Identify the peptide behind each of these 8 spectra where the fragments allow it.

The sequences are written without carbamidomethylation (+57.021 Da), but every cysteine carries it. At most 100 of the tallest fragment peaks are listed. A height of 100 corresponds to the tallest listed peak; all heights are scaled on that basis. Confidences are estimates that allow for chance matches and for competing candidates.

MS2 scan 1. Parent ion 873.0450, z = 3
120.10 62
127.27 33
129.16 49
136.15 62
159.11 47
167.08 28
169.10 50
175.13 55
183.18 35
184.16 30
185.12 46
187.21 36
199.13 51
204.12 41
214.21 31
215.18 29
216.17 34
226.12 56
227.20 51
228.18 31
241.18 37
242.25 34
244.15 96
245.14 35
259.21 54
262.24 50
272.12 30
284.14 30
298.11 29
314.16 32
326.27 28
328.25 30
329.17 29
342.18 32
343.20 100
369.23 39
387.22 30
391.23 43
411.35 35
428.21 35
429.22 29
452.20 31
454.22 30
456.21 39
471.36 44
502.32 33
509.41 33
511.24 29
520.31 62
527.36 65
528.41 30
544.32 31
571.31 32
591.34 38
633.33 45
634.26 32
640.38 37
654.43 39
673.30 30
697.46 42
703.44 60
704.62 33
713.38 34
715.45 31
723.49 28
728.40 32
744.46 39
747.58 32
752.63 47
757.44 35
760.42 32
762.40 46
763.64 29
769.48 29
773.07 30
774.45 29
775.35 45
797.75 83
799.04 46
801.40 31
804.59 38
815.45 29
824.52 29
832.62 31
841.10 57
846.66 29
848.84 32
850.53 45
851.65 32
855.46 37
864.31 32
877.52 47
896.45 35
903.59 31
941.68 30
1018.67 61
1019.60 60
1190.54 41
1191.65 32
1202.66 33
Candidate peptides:
#1 NEVIAIESGPVGYDS[Phospho]EDELEESR - 0.90
#2 NEVIAIES[Phospho]GPVGYDSEDELEESR - 0.05
Modified residues: phosphorylation on S15; Intensity explained: 25%; Protein: CRACD-like protein (CRACDL, Q6NV74)
Ion assignments, taking the likeliest candidate: 343.20 -> b_3, 244.15 -> b_2, 527.36 -> b_5, 520.31 -> y_4, 136.15 -> imm Y, 175.13 -> y_1, 262.24 -> y_2, 877.52 -> y_7, 762.40 -> y_6, 633.33 -> y_5, 391.23 -> y_3, 1190.54 -> y_10-H3PO4, 456.21 -> b_4, 804.59 -> y_13++, 640.38 -> b_6, 216.17 -> a_2, 1191.65 -> y_10-H3PO4 isotope, 528.41 -> b_5 isotope, 769.48 -> b_7, 326.27 -> b_3-NH3

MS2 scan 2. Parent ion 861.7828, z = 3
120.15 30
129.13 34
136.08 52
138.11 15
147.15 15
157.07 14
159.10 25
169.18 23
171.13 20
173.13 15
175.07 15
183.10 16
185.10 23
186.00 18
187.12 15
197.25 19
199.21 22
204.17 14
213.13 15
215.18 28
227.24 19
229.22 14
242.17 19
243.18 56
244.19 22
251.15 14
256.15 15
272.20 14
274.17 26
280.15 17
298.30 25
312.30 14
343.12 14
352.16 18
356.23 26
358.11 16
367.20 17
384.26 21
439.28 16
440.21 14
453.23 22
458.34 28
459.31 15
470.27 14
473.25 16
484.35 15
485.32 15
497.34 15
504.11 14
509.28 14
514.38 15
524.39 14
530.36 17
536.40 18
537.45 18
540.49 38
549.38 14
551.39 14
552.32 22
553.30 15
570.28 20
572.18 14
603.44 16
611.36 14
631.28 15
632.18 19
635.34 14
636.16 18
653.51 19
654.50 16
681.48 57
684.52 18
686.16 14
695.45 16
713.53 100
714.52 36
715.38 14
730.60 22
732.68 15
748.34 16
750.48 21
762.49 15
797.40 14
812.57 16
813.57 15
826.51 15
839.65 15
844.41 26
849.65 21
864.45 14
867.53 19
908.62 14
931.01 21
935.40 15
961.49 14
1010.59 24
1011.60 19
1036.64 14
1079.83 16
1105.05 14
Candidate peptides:
#1 IEIPVTPTGQSVPSS[Phospho]PSIPGTPTLK - 0.70
#2 IEIPVTPTGQSVPS[Phospho]SPSIPGTPTLK - 0.25
Protein: mRNA (2'-O-methyladenosine-N(6)-)-methyltransferase (PCIF1, Q9H4Z3)
Ion assignments, taking the likeliest candidate: 713.53 -> y_7, 681.48 -> y_13++, 243.18 -> b_2, 540.49 -> y_11-H3PO4++, 714.52 -> y_7 isotope, 129.13 -> y_1-H2O, 215.18 -> a_2, 458.34 -> y_4, 356.23 -> b_3, 1010.59 -> y_10, 552.32 -> b_5, 453.23 -> b_4, 750.48 -> b_7, 1011.60 -> y_10 isotope, 653.51 -> b_6, 242.17 -> y_2-H2O, 826.51 -> y_8, 147.15 -> y_1, 1036.64 -> b_10, 908.62 -> b_9 or y_18-H2O++

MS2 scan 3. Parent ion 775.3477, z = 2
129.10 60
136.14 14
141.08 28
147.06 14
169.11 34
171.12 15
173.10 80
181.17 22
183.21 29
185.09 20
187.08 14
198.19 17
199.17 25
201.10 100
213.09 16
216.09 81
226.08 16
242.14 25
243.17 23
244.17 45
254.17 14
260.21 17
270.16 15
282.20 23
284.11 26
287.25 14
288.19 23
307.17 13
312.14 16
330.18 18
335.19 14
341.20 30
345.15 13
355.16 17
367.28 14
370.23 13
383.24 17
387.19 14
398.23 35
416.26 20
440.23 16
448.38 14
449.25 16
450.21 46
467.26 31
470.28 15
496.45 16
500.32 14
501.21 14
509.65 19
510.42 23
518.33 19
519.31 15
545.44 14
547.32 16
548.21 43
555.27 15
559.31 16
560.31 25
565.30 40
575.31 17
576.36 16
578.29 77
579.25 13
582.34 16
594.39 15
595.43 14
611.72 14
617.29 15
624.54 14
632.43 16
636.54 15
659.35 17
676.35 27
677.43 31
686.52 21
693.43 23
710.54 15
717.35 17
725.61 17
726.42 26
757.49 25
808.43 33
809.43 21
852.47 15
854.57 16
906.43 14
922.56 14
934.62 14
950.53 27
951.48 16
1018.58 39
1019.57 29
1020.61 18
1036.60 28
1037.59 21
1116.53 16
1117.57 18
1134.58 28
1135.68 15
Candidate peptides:
#1 SLSQPS[Phospho]PSPAGGGSQL - 0.60
#2 SLSQPSPS[Phospho]PAGGGSQL - 0.40
Protein: Syntaphilin (SNPH, O15079)
Ion assignments, taking the likeliest candidate: 201.10 -> b_2, 173.10 -> a_2, 398.23 -> b_4-H2O, 183.21 -> b_2-H2O, 1134.58 -> y_12, 1036.60 -> y_12-H3PO4, 726.42 -> precursor-H3PO4++, 242.14 -> y_2-H2O, 288.19 -> b_3, 686.52 -> y_8, 416.26 -> b_4, 518.33 -> y_6, 330.18 -> y_3-NH3, 260.21 -> y_2 or a_3, 582.34 -> b_6-H3PO4, 270.16 -> b_3-H2O, 1135.68 -> y_12 isotope

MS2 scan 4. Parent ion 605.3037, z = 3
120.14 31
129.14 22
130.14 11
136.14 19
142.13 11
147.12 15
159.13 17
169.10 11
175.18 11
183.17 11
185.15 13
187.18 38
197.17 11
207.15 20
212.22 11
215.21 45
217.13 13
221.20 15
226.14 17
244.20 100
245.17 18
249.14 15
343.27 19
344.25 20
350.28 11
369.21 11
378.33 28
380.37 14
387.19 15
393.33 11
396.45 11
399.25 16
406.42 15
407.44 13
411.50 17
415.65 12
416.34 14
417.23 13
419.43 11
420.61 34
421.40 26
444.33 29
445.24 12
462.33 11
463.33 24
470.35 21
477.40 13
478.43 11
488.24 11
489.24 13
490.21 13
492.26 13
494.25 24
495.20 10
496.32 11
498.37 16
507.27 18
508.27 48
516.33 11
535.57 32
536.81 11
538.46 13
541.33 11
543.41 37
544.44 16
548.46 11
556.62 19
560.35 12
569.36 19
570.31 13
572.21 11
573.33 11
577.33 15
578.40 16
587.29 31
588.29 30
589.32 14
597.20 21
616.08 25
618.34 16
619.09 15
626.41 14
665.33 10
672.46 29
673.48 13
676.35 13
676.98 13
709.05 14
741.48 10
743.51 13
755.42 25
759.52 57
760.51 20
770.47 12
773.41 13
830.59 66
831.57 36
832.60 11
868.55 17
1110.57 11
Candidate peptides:
#1 ITFTPSS[Phospho]GIASEVTVPK - 0.60
#2 ITFTPS[Phospho]SGIASEVTVPK - 0.30
#3 ITFT[Phospho]PSSGIASEVTVPK - 0.10
Protein: Tenascin-R (TNR, Q92752)
Ion assignments, taking the likeliest candidate: 244.20 -> y_2, 830.59 -> y_8, 759.52 -> y_7, 215.21 -> b_2, 187.18 -> a_2, 543.41 -> y_5, 831.57 -> y_8 isotope, 535.57 -> y_11-H3PO4++, 587.29 -> b_12-H3PO4++, 120.14 -> imm F, 444.33 -> y_4, 672.46 -> y_6, 463.33 -> b_4, 129.14 -> y_1-H2O, 344.25 -> b_3-H2O, 760.51 -> y_7 isotope, 343.27 -> y_3, 544.44 -> y_5 isotope, 147.12 -> y_1, 673.48 -> y_6 isotope, 773.41 -> b_8-H3PO4, 676.35 -> y_13++, 560.35 -> b_5, 197.17 -> b_2-H2O, 741.48 -> y_7-H2O

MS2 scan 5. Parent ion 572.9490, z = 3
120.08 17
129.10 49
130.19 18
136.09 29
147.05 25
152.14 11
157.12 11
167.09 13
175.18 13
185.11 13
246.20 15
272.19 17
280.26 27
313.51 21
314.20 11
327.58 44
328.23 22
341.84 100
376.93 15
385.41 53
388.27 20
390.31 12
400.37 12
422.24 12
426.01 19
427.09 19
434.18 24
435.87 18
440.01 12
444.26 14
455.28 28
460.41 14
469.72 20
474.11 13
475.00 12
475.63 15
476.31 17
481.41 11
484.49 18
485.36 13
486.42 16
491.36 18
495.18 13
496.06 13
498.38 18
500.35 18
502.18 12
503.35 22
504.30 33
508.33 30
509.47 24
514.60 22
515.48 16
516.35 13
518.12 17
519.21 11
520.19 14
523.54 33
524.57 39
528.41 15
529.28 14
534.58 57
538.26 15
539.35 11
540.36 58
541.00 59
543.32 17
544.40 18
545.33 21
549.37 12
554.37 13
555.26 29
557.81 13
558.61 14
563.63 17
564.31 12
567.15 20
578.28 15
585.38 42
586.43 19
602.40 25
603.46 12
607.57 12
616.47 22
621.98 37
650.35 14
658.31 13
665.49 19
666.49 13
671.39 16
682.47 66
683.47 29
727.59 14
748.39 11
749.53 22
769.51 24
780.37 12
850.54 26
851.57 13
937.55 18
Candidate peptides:
#1 KGSDGASPPAS[Phospho]PSIIPR - 0.50
#2 KGSDGAS[Phospho]PPASPSIIPR - 0.40
#3 KGS[Phospho]DGASPPASPSIIPR - 0.05
Protein: Mitogen-activated protein kinase kinase kinase 10 (MAP3K10, Q02779)
Ion assignments, taking the likeliest candidate: 341.84 -> y_6++ or b_8-H2O++, 682.47 -> y_6, 540.36 -> precursor-H3PO4+++, 385.41 -> y_3, 585.38 -> y_5, 683.47 -> y_6 isotope, 388.27 -> b_4, 586.43 -> y_5 isotope, 665.49 -> y_13++ or y_6-NH3, 498.38 -> y_4, 272.19 -> y_2, 175.18 -> y_1, 557.81 -> y_10++ or b_12-H2O++

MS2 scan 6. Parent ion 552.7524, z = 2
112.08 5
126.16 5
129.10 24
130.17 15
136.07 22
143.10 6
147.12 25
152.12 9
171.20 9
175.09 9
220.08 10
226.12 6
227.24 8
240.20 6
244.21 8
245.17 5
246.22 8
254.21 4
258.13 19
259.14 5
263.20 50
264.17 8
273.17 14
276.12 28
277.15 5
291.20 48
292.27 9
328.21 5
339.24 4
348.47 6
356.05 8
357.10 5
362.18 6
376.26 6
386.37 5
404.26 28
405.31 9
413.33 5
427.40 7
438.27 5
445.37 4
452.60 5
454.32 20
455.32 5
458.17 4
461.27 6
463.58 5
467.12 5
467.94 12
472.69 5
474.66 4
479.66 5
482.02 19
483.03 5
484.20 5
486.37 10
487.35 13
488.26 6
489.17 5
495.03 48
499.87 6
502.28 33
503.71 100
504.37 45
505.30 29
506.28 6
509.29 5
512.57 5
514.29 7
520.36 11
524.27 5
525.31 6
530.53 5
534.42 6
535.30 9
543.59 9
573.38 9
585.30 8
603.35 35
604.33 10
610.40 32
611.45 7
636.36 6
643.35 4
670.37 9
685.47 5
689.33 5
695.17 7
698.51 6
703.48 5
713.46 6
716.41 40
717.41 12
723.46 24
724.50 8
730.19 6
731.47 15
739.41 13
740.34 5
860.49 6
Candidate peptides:
#1 FKES[Phospho]EKEK - 0.99
Modified residues: phosphorylation on S4; Intensity explained: 24%; Protein: Pericentrin (PCNT, O95613)
Ion assignments: 503.71 -> precursor-H3PO4++, 603.35 -> b_5-H3PO4, 404.26 -> y_3, 276.12 -> y_2 or b_2, 147.12 -> y_1, 129.10 -> y_1-H2O, 258.13 -> b_2-H2O or y_2-H2O, 731.47 -> y_6-H3PO4 or b_6-H3PO4, 604.33 -> b_5-H3PO4 isotope, 543.59 -> precursor-H2O++, 860.49 -> b_7-H3PO4

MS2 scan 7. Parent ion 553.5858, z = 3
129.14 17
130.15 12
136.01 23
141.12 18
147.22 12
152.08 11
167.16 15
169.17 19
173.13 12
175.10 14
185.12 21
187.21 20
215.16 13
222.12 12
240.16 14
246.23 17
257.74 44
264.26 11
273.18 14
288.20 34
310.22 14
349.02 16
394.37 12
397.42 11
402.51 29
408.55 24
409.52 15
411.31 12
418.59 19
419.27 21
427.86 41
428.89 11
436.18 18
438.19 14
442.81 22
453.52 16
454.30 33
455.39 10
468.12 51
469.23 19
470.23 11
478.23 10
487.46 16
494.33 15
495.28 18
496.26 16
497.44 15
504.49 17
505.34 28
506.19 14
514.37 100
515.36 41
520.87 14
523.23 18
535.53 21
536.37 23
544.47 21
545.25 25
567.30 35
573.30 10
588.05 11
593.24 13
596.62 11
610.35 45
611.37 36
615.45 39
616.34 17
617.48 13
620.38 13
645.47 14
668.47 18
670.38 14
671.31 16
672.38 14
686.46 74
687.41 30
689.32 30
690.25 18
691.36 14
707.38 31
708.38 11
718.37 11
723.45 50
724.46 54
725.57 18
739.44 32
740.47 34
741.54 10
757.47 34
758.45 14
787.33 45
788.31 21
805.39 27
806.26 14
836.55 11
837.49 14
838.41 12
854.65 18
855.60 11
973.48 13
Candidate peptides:
#1 SPS[Phospho]PPDGSPAATPEIR - 0.50
#2 S[Phospho]PSPPDGSPAATPEIR - 0.35
#3 SPSPPDGS[Phospho]PAATPEIR - 0.15
Protein: Myc box-dependent-interacting protein 1 (BIN1, O00499)
Ion assignments, taking the likeliest candidate: 514.37 -> y_4, 686.46 -> y_6, 257.74 -> y_4++, 427.86 -> y_8++, 515.36 -> y_4 isotope, 615.45 -> y_5, 288.20 -> y_2, 740.47 -> y_7-NH3, 757.47 -> y_7, 707.38 -> b_8-H3PO4, 687.41 -> y_6 isotope, 805.39 -> b_8, 185.12 -> b_2, 668.47 -> y_6-H2O, 616.34 -> y_5 isotope, 487.46 -> b_10++, 167.16 -> b_2-H2O, 175.10 -> y_1, 806.26 -> b_8 isotope, 758.45 -> y_7 isotope, 620.38 -> b_7-H3PO4, 973.48 -> b_10, 718.37 -> b_7, 708.38 -> b_8-H3PO4 isotope, 741.54 -> y_7-NH3 isotope

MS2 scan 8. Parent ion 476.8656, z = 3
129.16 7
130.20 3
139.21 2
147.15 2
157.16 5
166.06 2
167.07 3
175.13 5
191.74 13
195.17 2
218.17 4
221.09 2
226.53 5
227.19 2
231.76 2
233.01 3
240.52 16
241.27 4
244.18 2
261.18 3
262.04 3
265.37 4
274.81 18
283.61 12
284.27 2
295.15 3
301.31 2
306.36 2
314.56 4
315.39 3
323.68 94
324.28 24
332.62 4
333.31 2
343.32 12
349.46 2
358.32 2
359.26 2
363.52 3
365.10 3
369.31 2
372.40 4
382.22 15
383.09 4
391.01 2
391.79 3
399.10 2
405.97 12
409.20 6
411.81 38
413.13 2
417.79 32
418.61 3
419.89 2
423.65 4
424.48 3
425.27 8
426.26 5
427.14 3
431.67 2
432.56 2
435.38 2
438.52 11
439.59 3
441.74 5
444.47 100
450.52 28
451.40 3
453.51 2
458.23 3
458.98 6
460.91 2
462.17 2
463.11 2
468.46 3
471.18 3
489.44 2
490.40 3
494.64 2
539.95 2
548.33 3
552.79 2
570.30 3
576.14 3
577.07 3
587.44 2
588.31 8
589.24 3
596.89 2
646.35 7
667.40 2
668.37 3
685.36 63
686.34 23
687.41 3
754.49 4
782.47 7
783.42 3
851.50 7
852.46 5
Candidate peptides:
#1 RRS[Phospho]PS[Phospho]PYYSR - 0.99
Modified residues: phosphorylation on S3 and phosphorylation on S5; Intensity explained: 52%
Ion assignments: 444.47 -> precursor-H3PO4+++, 323.68 -> b_5-H3PO4++, 685.36 -> y_5, 417.79 -> y_6-H2O++, 686.34 -> y_5 isotope, 240.52 -> b_4-H3PO4++ or b_3++, 382.22 -> b_3-H3PO4, 191.74 -> b_3-H3PO4++, 343.32 -> y_5++, 425.27 -> y_3, 588.31 -> y_4, 646.35 -> b_5-H3PO4, 175.13 -> y_1, 383.09 -> b_3-H3PO4 isotope, 589.24 -> y_4 isotope

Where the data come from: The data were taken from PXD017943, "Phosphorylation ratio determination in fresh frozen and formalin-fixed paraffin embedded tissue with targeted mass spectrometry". This one is from Homo sapiens. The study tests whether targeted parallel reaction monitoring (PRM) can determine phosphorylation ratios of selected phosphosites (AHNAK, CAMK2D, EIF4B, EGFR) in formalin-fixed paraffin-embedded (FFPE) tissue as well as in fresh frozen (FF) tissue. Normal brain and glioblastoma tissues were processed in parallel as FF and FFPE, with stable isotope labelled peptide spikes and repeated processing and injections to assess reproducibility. Tandem mass spectra were obtained on Orbitrap Fusion Lumos. Fragment masses are of low resolution, good to about 0.5 m/z.